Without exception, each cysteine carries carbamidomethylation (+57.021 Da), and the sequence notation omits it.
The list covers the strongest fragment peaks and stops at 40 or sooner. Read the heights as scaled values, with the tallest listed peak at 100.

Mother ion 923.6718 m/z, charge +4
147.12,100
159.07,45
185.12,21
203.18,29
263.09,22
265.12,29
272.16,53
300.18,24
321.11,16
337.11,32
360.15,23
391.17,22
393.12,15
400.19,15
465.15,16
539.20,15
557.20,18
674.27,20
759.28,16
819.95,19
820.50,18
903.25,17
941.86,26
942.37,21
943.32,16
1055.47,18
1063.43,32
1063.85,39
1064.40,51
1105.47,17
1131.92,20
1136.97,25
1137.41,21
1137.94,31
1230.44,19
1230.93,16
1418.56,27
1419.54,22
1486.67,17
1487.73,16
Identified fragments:
m/z 819.95: y(13)++
m/z 941.86: y(15)++ +ED
m/z 1063.85: y(17)++ +NE
m/z 1136.97: y(18)++ +M(ox)
m/z 1131.92: y(27)+++
m/z 300.18: b(2) +WI
m/z 391.17: y(3)-H2O
m/z 272.16: a(2)
m/z 1055.47: y(25)+++ or y(17)-NH3++
m/z 159.07: immonium W
Best hit: WILDTDVFNEWM(ox)NEEDYEVDENRKPVSFR
Match probability: 0.90
Error: +0.2 ppm | Intensity explained: 29% | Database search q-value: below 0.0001 | Taxon: Mus musculus | Residues whose order the peaks leave open: W1-I2, L3-W11, N13-E14, E15-D16, Y17-R29

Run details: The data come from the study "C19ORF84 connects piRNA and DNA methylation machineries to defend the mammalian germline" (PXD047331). The sample analysed here came from Mus musculus. The enzyme used for digestion was trypsin. Spectra from Orbitrap Fusion Lumos, fragmentation method HCD. Fragment m/z values are accurate only to about 0.5.